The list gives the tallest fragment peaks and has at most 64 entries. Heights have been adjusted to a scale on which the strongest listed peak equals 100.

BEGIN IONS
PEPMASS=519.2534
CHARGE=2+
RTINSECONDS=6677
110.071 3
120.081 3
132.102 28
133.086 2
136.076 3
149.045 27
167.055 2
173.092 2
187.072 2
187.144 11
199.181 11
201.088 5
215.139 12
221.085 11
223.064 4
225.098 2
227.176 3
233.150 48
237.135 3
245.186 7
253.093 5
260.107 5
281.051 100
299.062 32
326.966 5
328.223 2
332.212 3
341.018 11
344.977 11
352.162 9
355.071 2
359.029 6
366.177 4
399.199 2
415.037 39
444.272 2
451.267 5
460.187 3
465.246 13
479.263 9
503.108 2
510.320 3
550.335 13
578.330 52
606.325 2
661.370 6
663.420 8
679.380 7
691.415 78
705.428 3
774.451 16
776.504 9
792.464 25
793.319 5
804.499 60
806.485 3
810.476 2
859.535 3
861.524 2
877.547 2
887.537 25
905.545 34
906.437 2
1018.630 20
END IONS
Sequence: AEMQFGELL
Confidence: 0.90
Other candidates: n/a
PTMs: none; Molecular formula: C46H72N10O15S; Precursor error: +2.2 ppm; Explained intensity: 7%; Cleavages seen: 4 of 8; Protein match: Tripartite motif-containing protein 16 (TRIM16, O95361); Protein's organism: Homo sapiens; Measured neutral mass: 1036.492 Da; Order taken from the database: A1-E2, M3-Q4, F5-E7
Ions assigned: 120.081: imm F, 132.102: y1, 173.092: a2, 201.088: b2, 227.176: y2-H2O, 245.186: y2, 460.187: b4, 793.319: b7

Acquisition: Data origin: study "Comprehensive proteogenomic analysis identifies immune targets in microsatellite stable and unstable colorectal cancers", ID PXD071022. Sample from Homo sapiens. Sample details: material: primary tumor tissue (colon); clinical group: colorectal adenocarcinoma; extract: HLA class I peptides (W6/32 immunoprecipitation). Take into account that no protease digestion was applied to these peptides. Run on Orbitrap Ascend.